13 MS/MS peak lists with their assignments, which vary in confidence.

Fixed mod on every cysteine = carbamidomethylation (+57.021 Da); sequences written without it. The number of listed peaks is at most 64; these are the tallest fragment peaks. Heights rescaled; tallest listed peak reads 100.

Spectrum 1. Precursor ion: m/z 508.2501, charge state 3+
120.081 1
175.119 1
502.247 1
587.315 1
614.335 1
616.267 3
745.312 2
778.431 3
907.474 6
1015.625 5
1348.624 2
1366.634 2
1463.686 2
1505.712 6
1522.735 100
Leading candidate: RGGETDEFSNVRR (90%)
PTMs: none
Error: +0.0 ppm
Assignments: 175.119 y1, 778.431 y6, 907.474 y7, 1366.634 y12, 616.267 b6, 745.312 b7, 1348.624 b12, 614.335 y5-17, 502.247 parent-18^3, 1522.735 parent, 120.081 immonium F

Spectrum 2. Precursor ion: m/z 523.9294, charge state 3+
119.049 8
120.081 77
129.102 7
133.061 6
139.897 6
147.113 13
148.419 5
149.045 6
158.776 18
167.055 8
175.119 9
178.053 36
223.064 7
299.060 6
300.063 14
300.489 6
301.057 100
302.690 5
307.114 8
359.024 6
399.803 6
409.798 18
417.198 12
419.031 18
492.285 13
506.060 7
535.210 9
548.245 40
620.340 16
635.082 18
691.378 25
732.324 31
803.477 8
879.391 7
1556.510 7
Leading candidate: ERDFPSFAQLTMK (99%)
PTMs: none
Error: +0.4 ppm
Assignments: 147.113 y1, 492.285 y4, 620.340 y5, 691.378 y6, 548.245 b4, 732.324 b6, 879.391 b7, 129.102 y1-18, 120.081 immonium F

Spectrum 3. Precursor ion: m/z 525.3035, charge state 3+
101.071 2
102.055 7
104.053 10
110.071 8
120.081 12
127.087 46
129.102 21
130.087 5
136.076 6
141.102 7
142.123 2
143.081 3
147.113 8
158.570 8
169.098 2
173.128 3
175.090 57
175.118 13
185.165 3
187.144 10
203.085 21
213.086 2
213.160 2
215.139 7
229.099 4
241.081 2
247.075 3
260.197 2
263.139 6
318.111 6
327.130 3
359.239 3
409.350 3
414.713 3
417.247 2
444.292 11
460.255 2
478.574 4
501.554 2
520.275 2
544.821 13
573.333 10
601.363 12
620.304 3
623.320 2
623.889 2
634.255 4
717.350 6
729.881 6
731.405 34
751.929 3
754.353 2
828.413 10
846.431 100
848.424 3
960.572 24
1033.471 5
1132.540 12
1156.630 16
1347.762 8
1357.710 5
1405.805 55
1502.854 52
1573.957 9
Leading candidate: APGFLQPPPLRQPR (90%)
PTMs: none
Error: -0.1 ppm
Assignments: 175.118 y1, 960.572 y8, 544.821 y9^2, 601.363 y10^2, 1405.805 y12, 1502.854 y13, 751.929 y13^2, 169.098 b2, 141.102 a2, 101.071 immonium Q, 120.081 immonium F

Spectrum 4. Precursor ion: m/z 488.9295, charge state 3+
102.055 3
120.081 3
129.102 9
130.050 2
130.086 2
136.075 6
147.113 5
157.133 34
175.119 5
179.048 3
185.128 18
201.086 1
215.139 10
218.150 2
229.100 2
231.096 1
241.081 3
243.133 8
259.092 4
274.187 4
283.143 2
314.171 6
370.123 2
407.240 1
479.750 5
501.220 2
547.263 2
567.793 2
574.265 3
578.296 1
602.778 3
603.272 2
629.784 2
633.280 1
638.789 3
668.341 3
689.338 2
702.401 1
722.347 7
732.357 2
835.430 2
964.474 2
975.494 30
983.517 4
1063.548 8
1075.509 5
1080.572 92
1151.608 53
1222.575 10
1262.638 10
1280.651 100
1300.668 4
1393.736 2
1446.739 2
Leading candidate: ALEAPGCGPRPLAR (90%)
PTMs: only the fixed ones
Error: -0.0 ppm
Assignments: 175.119 y1, 983.517 y9, 1080.572 y10, 1151.608 y11, 1280.651 y12, 1393.736 y13, 185.128 b2, 314.171 b3, 1063.548 y10-17, 567.793 y11-17^2, 1262.638 y12-18, 157.133 a2, 201.086 int EA, 215.139 int LE-28, 243.133 int LE, 102.055 immonium E

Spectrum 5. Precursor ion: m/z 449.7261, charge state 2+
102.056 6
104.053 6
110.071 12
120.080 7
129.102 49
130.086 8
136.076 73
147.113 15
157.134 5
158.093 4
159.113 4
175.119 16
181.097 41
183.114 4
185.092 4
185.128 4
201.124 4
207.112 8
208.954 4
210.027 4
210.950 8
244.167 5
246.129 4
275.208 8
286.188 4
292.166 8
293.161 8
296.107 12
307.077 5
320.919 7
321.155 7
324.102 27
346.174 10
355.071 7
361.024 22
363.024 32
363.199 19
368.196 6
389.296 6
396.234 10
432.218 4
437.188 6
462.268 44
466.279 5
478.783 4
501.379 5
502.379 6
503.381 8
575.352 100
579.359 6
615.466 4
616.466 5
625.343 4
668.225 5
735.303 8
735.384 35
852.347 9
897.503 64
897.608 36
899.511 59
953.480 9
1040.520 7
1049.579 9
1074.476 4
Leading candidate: YCLVTSR (99%)
PTMs: only the fixed ones
Error: -0.2 ppm
Assignments: 175.119 y1, 363.199 y3, 462.268 y4, 575.352 y5, 735.384 y6, 368.196 y6^2, 324.102 b2, 437.188 b3, 158.093 y1-17, 346.174 y3-17, 296.107 a2, 136.076 immonium Y

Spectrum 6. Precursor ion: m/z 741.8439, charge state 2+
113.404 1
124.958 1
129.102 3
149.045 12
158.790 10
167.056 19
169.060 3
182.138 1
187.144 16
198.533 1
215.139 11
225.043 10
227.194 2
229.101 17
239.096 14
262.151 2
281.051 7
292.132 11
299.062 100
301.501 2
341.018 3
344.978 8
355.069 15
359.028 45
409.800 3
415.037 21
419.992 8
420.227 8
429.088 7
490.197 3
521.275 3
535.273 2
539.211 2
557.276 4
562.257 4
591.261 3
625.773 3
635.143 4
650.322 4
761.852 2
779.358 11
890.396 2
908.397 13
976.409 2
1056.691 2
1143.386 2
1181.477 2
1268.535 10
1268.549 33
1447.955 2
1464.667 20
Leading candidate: TLPMFHDEEHAR (60%); alternatively something else (40%)
Assignments: 1268.549 y10, 215.139 b2, 625.773 y10-18^2, 187.144 a2

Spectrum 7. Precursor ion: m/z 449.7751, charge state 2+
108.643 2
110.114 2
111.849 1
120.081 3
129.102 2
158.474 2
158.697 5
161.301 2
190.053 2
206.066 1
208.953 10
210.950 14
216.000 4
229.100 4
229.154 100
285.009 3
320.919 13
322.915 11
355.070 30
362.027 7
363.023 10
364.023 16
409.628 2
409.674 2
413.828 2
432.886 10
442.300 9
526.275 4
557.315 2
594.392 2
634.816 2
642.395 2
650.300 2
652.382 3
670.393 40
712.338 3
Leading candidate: KLSLPMPI (90%)
PTMs: none
Error: -0.1 ppm
Assignments: 229.154 y2, 442.300 b4, 670.393 b6, 652.382 b6-18, 229.100 int PM

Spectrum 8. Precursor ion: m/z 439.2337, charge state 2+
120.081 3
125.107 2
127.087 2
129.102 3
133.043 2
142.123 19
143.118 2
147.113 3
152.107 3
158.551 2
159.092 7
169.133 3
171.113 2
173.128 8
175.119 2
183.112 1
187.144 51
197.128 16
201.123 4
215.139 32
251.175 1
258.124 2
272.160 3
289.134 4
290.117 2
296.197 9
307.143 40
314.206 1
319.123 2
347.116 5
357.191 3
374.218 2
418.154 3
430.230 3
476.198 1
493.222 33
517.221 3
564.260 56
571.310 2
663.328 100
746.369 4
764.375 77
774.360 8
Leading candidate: ITVAWCK (99%)
PTMs: only the fixed ones
Error: +0.1 ppm
Assignments: 147.113 y1, 307.143 y2, 493.222 y3, 564.260 y4, 663.328 y5, 764.375 y6, 215.139 b2, 314.206 b3, 129.102 y1-18, 289.134 y2-18, 290.117 y2-17, 476.198 y3-17, 746.369 y6-18, 197.128 b2-18, 296.197 b3-18, 187.144 a2, 430.230 parent-18^2, 143.118 int VA-28, 171.113 int VA, 173.128 int TV-28, 183.112 int TV-18, 201.123 int TV, 258.124 int AW, 272.160 int TVA, 319.123 int WC-28, 347.116 int WC, 357.191 int VAW, 418.154 int AWC, 517.221 int VAWC, 133.043 immonium C(cam), 159.092 immonium W

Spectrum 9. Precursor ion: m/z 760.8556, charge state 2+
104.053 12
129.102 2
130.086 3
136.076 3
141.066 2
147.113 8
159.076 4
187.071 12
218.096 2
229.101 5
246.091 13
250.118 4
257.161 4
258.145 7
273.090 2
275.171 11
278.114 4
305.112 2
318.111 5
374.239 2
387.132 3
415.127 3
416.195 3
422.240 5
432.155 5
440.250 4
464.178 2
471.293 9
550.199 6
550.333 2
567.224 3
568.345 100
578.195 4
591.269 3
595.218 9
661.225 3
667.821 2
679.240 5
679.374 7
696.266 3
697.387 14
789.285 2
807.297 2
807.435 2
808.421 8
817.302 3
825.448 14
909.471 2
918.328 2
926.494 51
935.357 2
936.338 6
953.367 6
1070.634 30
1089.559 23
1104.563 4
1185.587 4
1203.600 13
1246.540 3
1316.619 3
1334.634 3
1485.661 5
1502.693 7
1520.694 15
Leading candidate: GEMNYTQEPPVQK (99%)
PTMs: none
Error: -0.7 ppm
Assignments: 147.113 y1, 275.171 y2, 374.239 y3, 471.293 y4, 568.345 y5, 697.387 y6, 825.448 y7, 926.494 y8, 1089.559 y9, 1203.600 y10, 1334.634 y11, 667.821 y11^2, 187.071 b2, 318.111 b3, 432.155 b4, 595.218 b5, 696.266 b6, 953.367 b8, 1246.540 b11, 129.102 y1-18, 130.086 y1-17, 257.161 y2-18, 258.145 y2-17, 679.374 y6-18, 807.435 y7-18, 808.421 y7-17, 909.471 y8-17, 1185.587 y10-18, 1316.619 y11-18, 415.127 b4-17, 578.195 b5-17, 679.240 b6-17, 807.297 b7-17, 935.357 b8-18, 936.338 b8-17, 159.076 a2, 567.224 a5, 1520.694 parent, 218.096 int MN-28, 246.091 int MN, 250.118 int NY-28, 278.114 int NY, 422.240 int PPVQ, 104.053 immonium M, 136.076 immonium Y

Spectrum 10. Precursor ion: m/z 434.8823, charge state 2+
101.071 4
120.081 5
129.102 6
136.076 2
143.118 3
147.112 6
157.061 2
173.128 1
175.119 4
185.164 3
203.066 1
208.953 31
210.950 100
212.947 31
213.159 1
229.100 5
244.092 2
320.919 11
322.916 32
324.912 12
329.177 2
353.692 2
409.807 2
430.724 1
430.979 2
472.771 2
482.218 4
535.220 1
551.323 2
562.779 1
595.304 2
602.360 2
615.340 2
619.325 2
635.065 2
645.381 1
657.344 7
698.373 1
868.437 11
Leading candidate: unassigned

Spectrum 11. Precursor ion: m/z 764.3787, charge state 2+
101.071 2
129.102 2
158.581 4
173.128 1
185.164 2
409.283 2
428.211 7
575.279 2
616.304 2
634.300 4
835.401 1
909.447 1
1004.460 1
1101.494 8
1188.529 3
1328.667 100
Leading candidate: unassigned

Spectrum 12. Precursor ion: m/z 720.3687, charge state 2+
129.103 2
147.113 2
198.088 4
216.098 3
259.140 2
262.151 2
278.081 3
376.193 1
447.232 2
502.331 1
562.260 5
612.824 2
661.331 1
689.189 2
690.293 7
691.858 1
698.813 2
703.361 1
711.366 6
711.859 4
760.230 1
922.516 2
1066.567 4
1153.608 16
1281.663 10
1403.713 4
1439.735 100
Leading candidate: no confident match

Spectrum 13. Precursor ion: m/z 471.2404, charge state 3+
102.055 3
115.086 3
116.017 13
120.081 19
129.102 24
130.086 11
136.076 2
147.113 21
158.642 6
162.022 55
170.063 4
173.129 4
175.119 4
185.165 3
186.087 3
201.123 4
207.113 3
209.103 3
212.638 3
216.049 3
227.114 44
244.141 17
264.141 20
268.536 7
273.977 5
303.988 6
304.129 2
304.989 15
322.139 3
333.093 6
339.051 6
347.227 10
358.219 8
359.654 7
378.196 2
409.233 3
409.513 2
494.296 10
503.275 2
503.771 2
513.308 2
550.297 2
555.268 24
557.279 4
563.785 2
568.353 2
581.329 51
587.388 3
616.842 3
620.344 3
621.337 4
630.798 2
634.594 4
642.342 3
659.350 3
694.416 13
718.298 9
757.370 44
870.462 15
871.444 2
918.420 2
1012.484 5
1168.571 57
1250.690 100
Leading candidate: none found

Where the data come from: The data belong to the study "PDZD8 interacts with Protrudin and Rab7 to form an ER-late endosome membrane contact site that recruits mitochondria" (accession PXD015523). The biological source of the sample is Homo sapiens. Digestion was done with trypsin. The spectra were recorded on Q Exactive Plus. Charge deconvolution was applied to those fragments whose charge was readable.